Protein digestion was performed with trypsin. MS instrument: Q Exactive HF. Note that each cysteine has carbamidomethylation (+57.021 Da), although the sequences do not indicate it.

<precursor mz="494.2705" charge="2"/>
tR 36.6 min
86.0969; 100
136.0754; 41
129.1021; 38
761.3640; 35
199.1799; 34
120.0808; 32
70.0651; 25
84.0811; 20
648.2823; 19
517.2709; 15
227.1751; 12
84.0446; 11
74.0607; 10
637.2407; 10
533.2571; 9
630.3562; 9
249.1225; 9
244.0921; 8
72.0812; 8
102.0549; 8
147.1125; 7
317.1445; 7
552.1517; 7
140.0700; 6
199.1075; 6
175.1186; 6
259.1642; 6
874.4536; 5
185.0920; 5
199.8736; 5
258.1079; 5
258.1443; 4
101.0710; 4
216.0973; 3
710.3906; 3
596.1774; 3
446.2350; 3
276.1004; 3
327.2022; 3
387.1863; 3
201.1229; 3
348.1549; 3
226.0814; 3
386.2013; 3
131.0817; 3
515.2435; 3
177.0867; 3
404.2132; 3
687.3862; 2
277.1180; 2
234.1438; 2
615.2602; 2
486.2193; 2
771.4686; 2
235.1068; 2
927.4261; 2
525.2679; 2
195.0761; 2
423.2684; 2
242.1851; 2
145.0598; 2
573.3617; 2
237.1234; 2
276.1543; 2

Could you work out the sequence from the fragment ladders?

The precursor is at m/z 494.2705, its charge is 2+, and its neutral mass is 986.526 Da.

The y-ion series, read from the C-terminus, with a start of 19.018 (water plus a proton):
y1 147.1125: +128.0947 = K
y2 276.1543: +129.0418 = E
y3 404.2132: +128.0589 = Q
y4 533.2571: +129.0439 = E
y5 648.2823: +115.0252 = D
y6 761.3640: +113.0817 = L/I
y7 874.4536: +113.0896 = L/I
Delta (MH+ - last y): 113.08 = L/I

The match is LLLDEQEK (calculated mass 986.528 Da). The masses do not tell L from I, so that choice is not read from the ladders.

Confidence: very strong, 99%
Assignments: 84.0446 imm(E-H2O), 84.0811 imm(K-NH3), 86.0969 imm(L/I), 101.0710 imm(Q), 102.0549 imm(E), 129.1021 y1-H2O, 147.1125 y1, 199.1799 a2, 227.1751 b2, 258.1443 y2-H2O, 276.1543 y2, 386.2013 y3-H2O, 387.1863 y3-NH3, 404.2132 y3, 486.2193 internal-LDEQ, 515.2435 y4-H2O, 533.2571 y4, 648.2823 y5, 761.3640 y6, 874.4536 y7